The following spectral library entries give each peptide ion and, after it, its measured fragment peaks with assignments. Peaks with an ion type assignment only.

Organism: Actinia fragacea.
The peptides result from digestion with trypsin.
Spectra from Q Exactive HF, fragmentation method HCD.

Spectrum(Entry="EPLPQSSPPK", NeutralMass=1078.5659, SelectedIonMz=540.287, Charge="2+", ms2=[(101.071, 44.0, "Imm-Q"), (102.055, 55.6, "a(1)"), (129.102, 90.3, "y(1)-H2O"), (130.086, 41.8, "y(1)-NH3"), (147.112, 72.2, "y(1)"), (209.091, 27.5, "b(2)-H2O"), (244.164, 29.1, "y(2)"), (341.217, 68.5, "y(3)"), (362.187, 19.4, "y(7)-NH3++"), (370.699, 97.8, "y(7)++"), (515.281, 29.0, "y(5)"), (643.336, 21.5, "y(6)"), (740.391, 100.0, "y(7)")])
Match probability: 99%

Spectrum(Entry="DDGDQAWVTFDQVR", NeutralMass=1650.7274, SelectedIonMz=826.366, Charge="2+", ms2=[(101.071, 9.4, "Imm-Q"), (120.080, 9.6, "Imm-F"), (159.091, 8.9, "Imm-W"), (173.055, 4.9, "int(DG)"), (175.118, 13.6, "y(1)"), (201.122, 4.7, "int(VT)"), (203.065, 4.2, "a(2)"), (228.133, 4.0, "int(QV)"), (231.060, 14.6, "b(2)"), (244.091, 13.8, "int(DQ)"), (258.122, 4.6, "int(AW)"), (288.081, 16.6, "b(3)"), (301.113, 10.3, "int(GDQ)"), (315.128, 4.1, "int(DQA)"), (372.147, 4.7, "int(GDQA)"), (385.098, 11.1, "b(4)-H2O"), (402.243, 23.3, "y(3)"), (403.107, 20.0, "b(4)"), (517.271, 14.6, "y(4)"), (531.166, 7.5, "b(5)"), (584.191, 9.2, "b(6)-H2O"), (585.178, 4.3, "b(6)-NH3"), (602.203, 20.7, "b(6)"), (664.338, 23.8, "y(5)"), (765.383, 84.7, "y(6)"), (864.451, 93.3, "y(7)"), (887.352, 4.9, "b(8)"), (1050.530, 100.0, "y(8)"), (1121.566, 51.7, "y(9)"), (1232.597, 5.1, "y(10)-NH3"), (1249.632, 5.1, "y(10)")])
Match probability: 99%

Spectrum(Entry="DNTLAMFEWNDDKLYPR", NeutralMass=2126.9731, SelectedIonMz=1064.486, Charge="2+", ms2=[(136.075, 12.3, "Imm-Y"), (202.081, 7.9, "a(2)"), (215.138, 8.6, "int(TL)"), (230.076, 53.0, "b(2)"), (255.144, 9.1, "y(2)-NH3"), (272.171, 67.9, "y(2)"), (303.129, 13.8, "a(3)"), (313.113, 74.0, "b(3)-H2O"), (329.180, 7.9, "int(NTL)"), (331.123, 85.0, "b(3)"), (416.211, 8.7, "a(4)"), (426.196, 40.0, "b(4)-H2O"), (435.233, 37.7, "y(3)"), (444.207, 33.2, "b(4)"), (497.233, 26.5, "b(5)-H2O"), (498.215, 13.7, "b(5)-NH3"), (515.243, 44.9, "b(5)"), (548.315, 17.1, "y(4)"), (628.270, 11.8, "b(6)-H2O"), (629.256, 18.5, "b(6)-NH3"), (646.283, 10.7, "b(6)"), (676.409, 62.0, "y(5)"), (741.847, 10.2, "y(11)++"), (742.346, 16.1, "y(11)++ iso1"), (776.329, 9.6, "b(7)-NH3"), (791.436, 35.7, "y(6)"), (807.365, 12.0, "y(12)++"), (807.867, 14.6, "y(12)++ iso1"), (842.888, 13.8, "y(13)++"), (906.458, 12.6, "y(7)"), (1003.468, 6.9, "y(8)-NH3"), (1020.505, 55.1, "y(8)"), (1055.984, 9.8, "prec-NH3++"), (1189.560, 8.0, "y(9)-NH3"), (1206.584, 85.9, "y(9)"), (1318.607, 11.2, "y(10)-NH3"), (1335.629, 79.6, "y(10)"), (1464.683, 8.2, "y(11)-H2O"), (1482.694, 100.0, "y(11)"), (1596.699, 13.8, "y(12)-NH3"), (1613.737, 69.2, "y(12)"), (1684.773, 56.9, "y(13)"), (1797.835, 9.7, "y(14)")])
Match probability: 99%